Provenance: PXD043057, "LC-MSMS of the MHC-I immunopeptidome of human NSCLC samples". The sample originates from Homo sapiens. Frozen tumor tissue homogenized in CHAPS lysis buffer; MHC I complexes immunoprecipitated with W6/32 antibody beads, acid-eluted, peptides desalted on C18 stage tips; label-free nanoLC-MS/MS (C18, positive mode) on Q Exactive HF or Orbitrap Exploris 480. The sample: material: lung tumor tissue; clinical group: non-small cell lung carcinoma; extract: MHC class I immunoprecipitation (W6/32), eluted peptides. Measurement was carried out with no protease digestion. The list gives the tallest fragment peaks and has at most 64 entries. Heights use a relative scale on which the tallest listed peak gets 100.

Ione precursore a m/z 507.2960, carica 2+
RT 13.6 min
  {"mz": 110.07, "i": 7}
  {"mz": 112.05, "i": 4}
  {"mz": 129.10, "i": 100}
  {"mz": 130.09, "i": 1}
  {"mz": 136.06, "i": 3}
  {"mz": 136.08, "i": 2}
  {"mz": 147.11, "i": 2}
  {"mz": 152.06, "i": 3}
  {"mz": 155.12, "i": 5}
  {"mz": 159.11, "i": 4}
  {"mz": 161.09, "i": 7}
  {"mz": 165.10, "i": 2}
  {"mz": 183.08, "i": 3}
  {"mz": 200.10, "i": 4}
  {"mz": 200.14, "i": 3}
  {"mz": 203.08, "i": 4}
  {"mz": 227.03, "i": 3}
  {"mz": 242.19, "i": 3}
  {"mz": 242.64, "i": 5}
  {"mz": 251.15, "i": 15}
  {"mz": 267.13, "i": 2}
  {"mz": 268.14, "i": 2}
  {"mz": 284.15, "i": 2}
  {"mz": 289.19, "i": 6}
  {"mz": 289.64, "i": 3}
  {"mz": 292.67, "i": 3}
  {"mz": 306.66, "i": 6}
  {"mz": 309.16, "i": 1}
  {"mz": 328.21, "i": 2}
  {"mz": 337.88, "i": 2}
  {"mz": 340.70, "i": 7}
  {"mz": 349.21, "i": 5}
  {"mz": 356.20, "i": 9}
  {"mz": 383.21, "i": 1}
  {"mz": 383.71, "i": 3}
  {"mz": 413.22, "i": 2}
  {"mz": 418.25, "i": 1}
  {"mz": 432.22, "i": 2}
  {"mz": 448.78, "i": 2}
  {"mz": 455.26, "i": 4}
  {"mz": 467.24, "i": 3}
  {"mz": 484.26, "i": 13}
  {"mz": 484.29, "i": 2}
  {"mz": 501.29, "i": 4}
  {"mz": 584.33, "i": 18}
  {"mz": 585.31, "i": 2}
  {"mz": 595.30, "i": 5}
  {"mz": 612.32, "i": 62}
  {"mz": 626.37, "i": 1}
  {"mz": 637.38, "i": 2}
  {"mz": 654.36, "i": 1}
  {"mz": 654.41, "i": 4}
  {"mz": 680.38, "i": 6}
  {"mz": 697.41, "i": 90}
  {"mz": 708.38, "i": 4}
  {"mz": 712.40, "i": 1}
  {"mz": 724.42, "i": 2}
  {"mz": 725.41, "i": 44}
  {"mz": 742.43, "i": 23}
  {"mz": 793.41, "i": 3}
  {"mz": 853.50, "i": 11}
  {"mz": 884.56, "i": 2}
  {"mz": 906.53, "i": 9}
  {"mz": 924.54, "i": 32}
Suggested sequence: AQRQQIKAA
Estimated confidence: near certain, 99%
Modifications: none | Explained intensity: 57% | Backbone bonds with an ion: 7 of 8 | Order not fixed by the main ion series: A1-Q2
Peak assignments:
y(2) 161.09
b(2)-NH3 183.08
b(2) 200.10
b(4)++ 242.64
y(3) 289.19
b(5)++ 306.66
a(3) 328.21
b(3) 356.20
int. QRQ 413.22
b(7)-H2O++ 418.25
b(4)-NH3 467.24
b(4) 484.26
a(5) 584.33
b(5)-NH3 595.30
b(5) 612.32
a(6) 697.41
b(6)-NH3 708.38
b(6) 725.41
b(7) 853.50
b(8)-H2O 906.53
b(8) 924.54